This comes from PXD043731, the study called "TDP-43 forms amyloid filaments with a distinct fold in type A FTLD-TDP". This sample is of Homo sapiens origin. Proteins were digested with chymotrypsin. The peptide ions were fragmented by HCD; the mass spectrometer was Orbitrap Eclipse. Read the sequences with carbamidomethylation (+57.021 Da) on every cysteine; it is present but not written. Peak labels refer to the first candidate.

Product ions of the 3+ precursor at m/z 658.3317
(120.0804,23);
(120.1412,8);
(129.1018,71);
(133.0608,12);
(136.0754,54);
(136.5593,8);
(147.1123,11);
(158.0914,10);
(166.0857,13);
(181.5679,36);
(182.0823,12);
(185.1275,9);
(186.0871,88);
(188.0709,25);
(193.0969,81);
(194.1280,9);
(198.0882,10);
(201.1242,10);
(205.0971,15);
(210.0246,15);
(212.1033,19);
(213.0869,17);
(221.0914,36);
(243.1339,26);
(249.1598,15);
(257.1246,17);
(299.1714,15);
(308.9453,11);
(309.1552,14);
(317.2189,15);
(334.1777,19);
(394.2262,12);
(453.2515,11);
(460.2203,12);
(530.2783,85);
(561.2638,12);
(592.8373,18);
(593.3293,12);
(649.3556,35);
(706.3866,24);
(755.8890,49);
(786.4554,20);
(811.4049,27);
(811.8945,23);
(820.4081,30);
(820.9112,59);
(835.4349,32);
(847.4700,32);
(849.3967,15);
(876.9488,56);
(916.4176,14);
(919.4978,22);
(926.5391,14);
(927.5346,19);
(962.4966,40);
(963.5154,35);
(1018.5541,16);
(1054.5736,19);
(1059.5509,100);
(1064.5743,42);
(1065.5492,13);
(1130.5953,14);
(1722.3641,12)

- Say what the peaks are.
  y_1 +F (166.09), y_5 (649.36), y_6 +G (706.39), y_7 +E (835.43), y_8 +K (963.52), y_9 +T (1064.57), y_13++ (755.89), y_14++ +E (820.41), y_15++ +L (876.95), b_2 +GY (221.09), b_3 +L (334.18), y_14-H2O++ (811.40), y_14-NH3++ (811.89), b_10-NH3++ (561.26), a_2 (193.10), imm. F (120.08), imm. Y (136.08), y_14++ 13C (820.91)

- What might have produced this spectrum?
  GYLECSAKTKEGVREVF
Est. probability: 99%
Next best: n/a

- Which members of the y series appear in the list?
  y1, y5, y6, y7, y8, y9, y13, y14 and y15.